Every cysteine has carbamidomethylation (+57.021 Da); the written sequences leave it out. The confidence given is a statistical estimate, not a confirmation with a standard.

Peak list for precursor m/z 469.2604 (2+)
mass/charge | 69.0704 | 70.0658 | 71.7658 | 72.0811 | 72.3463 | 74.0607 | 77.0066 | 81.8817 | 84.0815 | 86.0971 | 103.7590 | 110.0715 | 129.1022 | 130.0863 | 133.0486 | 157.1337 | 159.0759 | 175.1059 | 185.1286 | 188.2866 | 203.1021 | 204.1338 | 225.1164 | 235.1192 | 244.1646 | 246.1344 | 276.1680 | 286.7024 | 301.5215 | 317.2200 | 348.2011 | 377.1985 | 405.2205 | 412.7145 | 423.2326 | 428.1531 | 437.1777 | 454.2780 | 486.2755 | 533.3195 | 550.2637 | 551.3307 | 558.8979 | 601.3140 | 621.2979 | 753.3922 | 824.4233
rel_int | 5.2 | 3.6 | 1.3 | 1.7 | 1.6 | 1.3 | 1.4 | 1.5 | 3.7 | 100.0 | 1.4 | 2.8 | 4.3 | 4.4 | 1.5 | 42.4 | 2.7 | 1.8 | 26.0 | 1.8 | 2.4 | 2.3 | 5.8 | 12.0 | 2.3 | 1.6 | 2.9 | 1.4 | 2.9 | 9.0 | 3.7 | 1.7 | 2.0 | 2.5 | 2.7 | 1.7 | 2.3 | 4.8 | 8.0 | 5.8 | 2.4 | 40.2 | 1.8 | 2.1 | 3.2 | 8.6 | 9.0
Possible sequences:
#1 IASDPHLGK, firm, 99%
Modified residues: none | Chemical formula: C41H68N12O13 | Precursor mass error: +3.6 ppm | Intensity explained: 83% | Bond coverage: 6 of 8 | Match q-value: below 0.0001 | Residues whose order the peaks leave open: S3-D4, G8-K9
Peak annotations: y2 204.1338, y3 317.2200, y4 454.2780, y5 551.3307, y5++ 276.1680, y7 753.3922, y7++ 377.1985, y8 824.4233, y8++ 412.7145, b2 185.1286, b6 621.2979, y1-H2O 129.1022, y1-NH3 130.0863, a2 157.1337, a3 244.1646, internal AS 159.0759, internal PH 235.1192, internal PHL 348.2011, internal SDPH 437.1777, imm P 70.0658, imm K-NH3 84.0815, imm L/I 86.0971, imm H 110.0715

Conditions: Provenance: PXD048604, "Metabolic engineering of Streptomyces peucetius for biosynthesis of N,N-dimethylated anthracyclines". Source species: Streptomyces peucetius subsp. caesius. Protease used: trypsin. For these measurements the instrument was Q Exactive HF and fragmentation was done by HCD.